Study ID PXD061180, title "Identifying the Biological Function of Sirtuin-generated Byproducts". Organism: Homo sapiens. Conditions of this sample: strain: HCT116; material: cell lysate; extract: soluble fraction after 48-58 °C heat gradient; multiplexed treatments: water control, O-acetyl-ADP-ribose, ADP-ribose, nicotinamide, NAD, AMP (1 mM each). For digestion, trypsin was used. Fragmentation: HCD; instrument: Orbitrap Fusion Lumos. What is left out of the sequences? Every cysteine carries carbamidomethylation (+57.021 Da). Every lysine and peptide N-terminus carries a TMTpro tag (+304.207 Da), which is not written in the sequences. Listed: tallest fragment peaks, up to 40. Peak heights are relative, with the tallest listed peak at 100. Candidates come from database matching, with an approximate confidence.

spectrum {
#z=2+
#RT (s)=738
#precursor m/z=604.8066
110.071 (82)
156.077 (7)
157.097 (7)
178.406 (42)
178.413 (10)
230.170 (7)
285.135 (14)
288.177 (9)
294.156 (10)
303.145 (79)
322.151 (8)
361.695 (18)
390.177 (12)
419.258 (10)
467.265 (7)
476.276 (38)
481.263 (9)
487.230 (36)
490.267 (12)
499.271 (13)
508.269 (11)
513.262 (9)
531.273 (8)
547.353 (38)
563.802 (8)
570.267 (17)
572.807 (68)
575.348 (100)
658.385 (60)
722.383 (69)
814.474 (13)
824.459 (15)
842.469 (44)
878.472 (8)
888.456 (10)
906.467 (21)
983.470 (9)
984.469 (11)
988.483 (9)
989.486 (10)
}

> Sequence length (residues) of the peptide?
8 amino acid residues.

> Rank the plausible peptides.
NGVM[Oxidation]PSHF
P(correct): 0.99
Other candidates: none in contention

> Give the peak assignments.
110.071: imm H, 157.097: internal GV, 285.135: y2-H2O+, 303.145: y2+, 322.151: internal PSH, 390.177: y3+, 419.258: b1+, 476.276: b2+, 487.230: y4+, 513.262: b7-H2O++, 547.353: a3+, 570.267: y5-CH4SO+, 572.807: prec-CH4SO++, 575.348: b3+, 658.385: b4-CH4SO+, 722.383: b4+, 842.469: b6-CH4SO+, 878.472: a6+, 888.456: b6-H2O+, 906.467: b6+

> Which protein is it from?
Small ribosomal subunit protein eS19 (RPS19, P39019), residues 85 to 92.

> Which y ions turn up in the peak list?
y2, y3 and y4.

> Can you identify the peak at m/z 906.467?
The peak at m/z 906.467 is the ion b6+, which here means the first 6 residues (NGVMPS), charge 1+.

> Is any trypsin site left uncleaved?
No missed sites.